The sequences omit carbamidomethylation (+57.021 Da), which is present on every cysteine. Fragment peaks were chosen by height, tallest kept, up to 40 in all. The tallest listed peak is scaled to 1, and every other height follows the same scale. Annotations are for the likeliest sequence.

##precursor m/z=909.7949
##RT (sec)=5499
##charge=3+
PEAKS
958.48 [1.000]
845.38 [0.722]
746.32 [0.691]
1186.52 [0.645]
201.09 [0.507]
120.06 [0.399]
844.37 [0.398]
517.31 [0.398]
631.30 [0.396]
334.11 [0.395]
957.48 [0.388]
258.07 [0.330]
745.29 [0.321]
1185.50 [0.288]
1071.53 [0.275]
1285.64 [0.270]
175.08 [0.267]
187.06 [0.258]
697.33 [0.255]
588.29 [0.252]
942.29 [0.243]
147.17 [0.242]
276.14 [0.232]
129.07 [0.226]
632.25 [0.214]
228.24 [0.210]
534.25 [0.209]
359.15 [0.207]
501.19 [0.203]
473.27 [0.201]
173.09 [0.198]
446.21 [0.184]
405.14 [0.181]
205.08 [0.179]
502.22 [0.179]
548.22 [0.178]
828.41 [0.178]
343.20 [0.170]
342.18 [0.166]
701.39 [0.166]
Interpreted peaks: {"y1 +K": 147.17, "y3 +LV": 359.15, "y4 +N": 473.27, "y5 +D": 588.29, "y6 +L": 701.39, "y8 +EQ": 958.48, "b3++ +TNR": 187.06, "b4 +E": 501.19, "b6 +PV": 697.33, "b7 +M": 828.41, "b8 +N": 942.29, "b11 +LTE": 1285.64, "y1-H2O": 129.07, "y3-NH3": 342.18, "y2-H2O or y4-H2O++": 228.24, "y10 or b20++": 1185.50}
Best match: TNREPVMNLTEQEVQEQLDNLVK (confidence 99%)
Formula: C114H191N33O42S; Calculated mass: 2726.3545 Da; Error: +3.1 ppm; Matched intensity: 35%; Backbone bonds with an ion: 12 of 22; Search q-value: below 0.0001; Observed mass: 2726.363 Da

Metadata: Sample: Salmonella phage SPN3US. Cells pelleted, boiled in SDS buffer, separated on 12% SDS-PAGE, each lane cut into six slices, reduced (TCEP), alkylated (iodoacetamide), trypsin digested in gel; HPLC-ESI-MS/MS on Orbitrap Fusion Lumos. Sample conditions: material: cells; medium: M9CA medium with glucose. Proteins were digested with trypsin. Source instrument: Orbitrap Fusion Lumos. MS2 resolution: low (0.5 m/z tolerance).